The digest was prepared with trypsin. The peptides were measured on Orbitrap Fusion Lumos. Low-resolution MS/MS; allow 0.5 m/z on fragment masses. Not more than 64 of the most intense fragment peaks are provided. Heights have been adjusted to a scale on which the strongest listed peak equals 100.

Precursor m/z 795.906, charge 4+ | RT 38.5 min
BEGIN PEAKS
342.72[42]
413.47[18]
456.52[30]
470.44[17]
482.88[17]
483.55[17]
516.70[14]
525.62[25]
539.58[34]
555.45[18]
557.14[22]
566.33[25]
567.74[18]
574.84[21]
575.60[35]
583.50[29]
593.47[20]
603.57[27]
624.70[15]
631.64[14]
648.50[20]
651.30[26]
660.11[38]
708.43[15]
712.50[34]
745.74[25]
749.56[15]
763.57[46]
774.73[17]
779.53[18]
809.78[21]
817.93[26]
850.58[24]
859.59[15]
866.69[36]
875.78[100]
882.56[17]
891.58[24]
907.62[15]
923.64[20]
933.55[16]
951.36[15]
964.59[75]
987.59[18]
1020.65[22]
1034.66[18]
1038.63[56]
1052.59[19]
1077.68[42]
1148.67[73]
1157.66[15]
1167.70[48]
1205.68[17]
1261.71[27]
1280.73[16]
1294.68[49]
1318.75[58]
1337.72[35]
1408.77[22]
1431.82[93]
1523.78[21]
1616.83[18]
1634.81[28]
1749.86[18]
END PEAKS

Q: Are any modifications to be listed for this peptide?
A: No, none.

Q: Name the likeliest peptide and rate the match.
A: GSAGQAVHAANIALGLPEDAGLEFQGLHPVGSP
ID confidence: 99%
Could also be: nothing close

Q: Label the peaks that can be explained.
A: 593.47 = y6; 763.57 = y8; 891.58 = y9; 1038.63 = y10; 1167.70 = y11; 1280.73 = y12; 1337.72 = y13; 1408.77 = y14; 1523.78 = y15; 1749.86 = y17; 875.78 = y17 2+; 1052.59 = y21 2+; 708.43 = b8; 779.53 = b9; 850.58 = b10; 964.59 = b11; 482.88 = b11 2+; 1077.68 = b12; 539.58 = b12 2+; 1148.67 = b13; 574.84 = b13 2+; 1261.71 = b14; 631.64 = b14 2+; 1318.75 = b15; 660.11 = b15 2+; 1431.82 = b16; 951.36 = b21 2+; 1294.68 = b27 2+; 1020.65 = y10-H2O; 817.93 = y16-H2O 2+; 866.69 = y17-H2O 2+

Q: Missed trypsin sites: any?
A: The peptide contains none.

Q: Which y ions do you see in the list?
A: y6, y8, y9, y10, y11, y12, y13, y14, y15, y17 and y21.